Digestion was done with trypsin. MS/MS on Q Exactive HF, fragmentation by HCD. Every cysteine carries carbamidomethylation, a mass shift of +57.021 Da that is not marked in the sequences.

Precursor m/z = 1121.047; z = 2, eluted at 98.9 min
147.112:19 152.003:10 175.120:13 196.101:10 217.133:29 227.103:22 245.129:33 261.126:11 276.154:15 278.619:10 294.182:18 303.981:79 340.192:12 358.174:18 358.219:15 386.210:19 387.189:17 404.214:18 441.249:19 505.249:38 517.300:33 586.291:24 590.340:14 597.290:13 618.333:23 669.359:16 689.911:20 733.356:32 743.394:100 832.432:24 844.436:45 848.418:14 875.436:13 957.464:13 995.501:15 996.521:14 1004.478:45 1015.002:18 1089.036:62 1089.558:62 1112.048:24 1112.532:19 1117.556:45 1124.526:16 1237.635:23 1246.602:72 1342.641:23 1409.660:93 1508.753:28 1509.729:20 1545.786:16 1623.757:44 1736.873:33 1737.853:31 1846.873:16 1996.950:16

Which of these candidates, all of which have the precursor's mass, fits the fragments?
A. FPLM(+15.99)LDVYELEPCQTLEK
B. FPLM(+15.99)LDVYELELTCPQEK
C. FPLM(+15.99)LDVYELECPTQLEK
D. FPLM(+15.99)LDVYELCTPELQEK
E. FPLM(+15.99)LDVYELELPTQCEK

Option D.

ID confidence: 99%
Assignments: y1 147.11 | y2 276.15 | y3 404.21 | y4 517.30 | y6 743.39 | y7 844.44 | y8 1004.48 | y9 1117.56 | y10 1246.60 | y11 1409.66 | y12 1508.75 | y13 1623.76 | y14 1736.87 | y16 1996.95 | b2 245.13 | b3 358.22 | b4 505.25 | b5 618.33 | b6 733.36 | b7 832.43 | b8 995.50 | b9 1124.53 | b10 1237.64 | y3-H2O 386.21 | y3-NH3 387.19 | b4-CH4SO 441.25 | b6-CH4SO 669.36 | a2 217.13 | a5 590.34 | prec-H2O++ 1112.05 | prec-NH3++ 1112.53 | int(PE) 227.10 | int(LM(+15.99)) 261.13 | int(PLM(+15.99)LD) 586.29 | int(PELQE) 597.29